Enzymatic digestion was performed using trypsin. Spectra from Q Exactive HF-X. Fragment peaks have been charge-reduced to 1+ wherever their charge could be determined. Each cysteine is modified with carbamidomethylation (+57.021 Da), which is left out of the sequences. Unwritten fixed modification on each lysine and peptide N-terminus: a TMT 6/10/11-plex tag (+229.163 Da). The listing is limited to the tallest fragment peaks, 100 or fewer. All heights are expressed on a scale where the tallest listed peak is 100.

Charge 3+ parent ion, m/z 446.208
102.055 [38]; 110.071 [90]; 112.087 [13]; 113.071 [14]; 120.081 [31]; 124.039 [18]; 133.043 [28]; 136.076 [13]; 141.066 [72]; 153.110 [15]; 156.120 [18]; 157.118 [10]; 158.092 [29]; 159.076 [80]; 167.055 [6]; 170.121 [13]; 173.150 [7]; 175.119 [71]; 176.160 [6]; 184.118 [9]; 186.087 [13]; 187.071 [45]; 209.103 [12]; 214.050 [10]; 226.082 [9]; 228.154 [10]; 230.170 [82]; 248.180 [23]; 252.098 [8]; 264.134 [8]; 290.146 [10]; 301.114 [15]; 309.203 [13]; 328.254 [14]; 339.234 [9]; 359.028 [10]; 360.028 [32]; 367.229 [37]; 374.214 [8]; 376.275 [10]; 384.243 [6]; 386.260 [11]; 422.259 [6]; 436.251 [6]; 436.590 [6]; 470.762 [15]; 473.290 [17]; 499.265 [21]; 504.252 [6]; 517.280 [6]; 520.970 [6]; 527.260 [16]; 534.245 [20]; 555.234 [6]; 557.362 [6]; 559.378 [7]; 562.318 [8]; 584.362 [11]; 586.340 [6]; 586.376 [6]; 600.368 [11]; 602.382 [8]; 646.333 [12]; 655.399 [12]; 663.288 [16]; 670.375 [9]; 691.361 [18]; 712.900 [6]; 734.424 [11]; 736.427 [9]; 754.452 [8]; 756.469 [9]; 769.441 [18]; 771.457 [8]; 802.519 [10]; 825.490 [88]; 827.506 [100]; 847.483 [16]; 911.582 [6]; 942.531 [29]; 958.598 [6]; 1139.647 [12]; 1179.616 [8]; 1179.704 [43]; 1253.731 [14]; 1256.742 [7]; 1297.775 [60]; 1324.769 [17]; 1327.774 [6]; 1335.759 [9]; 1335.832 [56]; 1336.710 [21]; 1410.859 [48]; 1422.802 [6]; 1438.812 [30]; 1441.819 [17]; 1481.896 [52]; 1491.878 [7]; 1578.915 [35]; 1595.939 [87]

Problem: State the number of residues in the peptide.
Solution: 8 residues in total.

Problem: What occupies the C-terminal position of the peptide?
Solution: Arginine, symbol R.

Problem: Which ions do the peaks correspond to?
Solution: {"175.119": "y1 +R", "374.214": "y3 +AQ", "534.245": "y4 +C", "663.288": "y5 +E", "367.229": "b1 +H", "184.118": "b1++", "527.260": "b2 +C", "264.134": "b2++", "158.092": "y1-NH3", "339.234": "a1", "499.265": "a2", "646.333": "a3", "102.055": "immonium E", "110.071": "immonium H", "112.087": "immonium R-NH3", "120.081": "immonium F", "133.043": "immonium C(cam)", "230.170": "tag ion"}

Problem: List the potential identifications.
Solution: HCFECAQR 99%

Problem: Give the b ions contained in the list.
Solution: b1 and b2.

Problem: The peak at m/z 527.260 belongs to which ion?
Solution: m/z 527.260: b2, the first 2 residues (HC), charge 1+.

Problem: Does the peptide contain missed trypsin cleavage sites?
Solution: Missed sites: 0.